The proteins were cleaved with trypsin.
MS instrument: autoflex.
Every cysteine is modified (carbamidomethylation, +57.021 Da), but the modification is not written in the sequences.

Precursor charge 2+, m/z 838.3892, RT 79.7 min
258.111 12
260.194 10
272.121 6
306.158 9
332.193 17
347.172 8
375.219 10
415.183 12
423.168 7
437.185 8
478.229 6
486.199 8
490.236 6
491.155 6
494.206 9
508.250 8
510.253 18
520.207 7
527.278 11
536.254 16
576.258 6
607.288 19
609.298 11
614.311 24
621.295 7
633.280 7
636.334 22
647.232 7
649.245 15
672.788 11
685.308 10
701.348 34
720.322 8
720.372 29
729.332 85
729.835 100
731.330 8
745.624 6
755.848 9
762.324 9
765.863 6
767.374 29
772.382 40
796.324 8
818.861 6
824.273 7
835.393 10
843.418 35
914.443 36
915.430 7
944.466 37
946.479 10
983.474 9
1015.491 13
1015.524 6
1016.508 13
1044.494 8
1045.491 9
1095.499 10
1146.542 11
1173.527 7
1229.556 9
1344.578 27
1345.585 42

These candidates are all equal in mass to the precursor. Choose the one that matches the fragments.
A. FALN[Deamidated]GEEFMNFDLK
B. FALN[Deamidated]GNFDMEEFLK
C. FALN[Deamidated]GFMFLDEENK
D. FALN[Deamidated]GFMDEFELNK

A

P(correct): 98%
Fragment annotation: 729.84 (y12²⁺ 13C); 729.33 (y12²⁺); 1345.59 (y11 13C); 914.44 (y7); 767.37 (y6); 1344.58 (y11); 636.33 (y5); 332.19 (b3); 415.18 (internal LN[Deamidated]GE); 672.79 (y11²⁺); 375.22 (y3); 260.19 (y2); 762.32 (b7); 1229.56 (y10); 755.85 (y13-H2O²⁺); 720.32 (y12-H2O²⁺); 633.28 (b6)